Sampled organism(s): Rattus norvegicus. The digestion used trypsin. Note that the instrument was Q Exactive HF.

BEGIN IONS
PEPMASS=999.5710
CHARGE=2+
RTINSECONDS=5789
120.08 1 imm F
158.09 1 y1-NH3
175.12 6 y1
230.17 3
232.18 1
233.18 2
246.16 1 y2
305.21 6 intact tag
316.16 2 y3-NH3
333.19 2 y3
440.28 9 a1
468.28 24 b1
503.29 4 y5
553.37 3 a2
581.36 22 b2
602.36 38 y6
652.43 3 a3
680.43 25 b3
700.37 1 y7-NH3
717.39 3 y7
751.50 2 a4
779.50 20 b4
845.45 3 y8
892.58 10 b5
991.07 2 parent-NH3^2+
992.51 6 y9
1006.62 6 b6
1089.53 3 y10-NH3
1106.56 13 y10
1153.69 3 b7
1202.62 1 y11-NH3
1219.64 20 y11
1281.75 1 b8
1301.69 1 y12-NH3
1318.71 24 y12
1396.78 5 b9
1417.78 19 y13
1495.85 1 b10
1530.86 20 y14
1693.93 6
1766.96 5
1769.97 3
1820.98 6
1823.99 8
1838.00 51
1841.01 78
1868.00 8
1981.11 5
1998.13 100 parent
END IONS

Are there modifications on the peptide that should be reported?
Modified: yes (a TMTpro tag on the N-terminus).

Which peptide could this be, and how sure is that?
(tmtpro)-YLVVLNFQDVGLSAR
Confidence in the match: 99%

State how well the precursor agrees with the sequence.
From the calculated m/z, 999.5708, an error of +0.2 ppm follows.

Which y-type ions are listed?
y1, y2, y3, y5, y6, y7, y8, y9, y10, y11, y12, y13 and y14.

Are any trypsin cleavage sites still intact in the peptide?
None present.

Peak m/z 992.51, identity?
You are looking at y9 at m/z 992.51, which corresponds to the last 9 residues (FQDVGLSAR), charge 1+.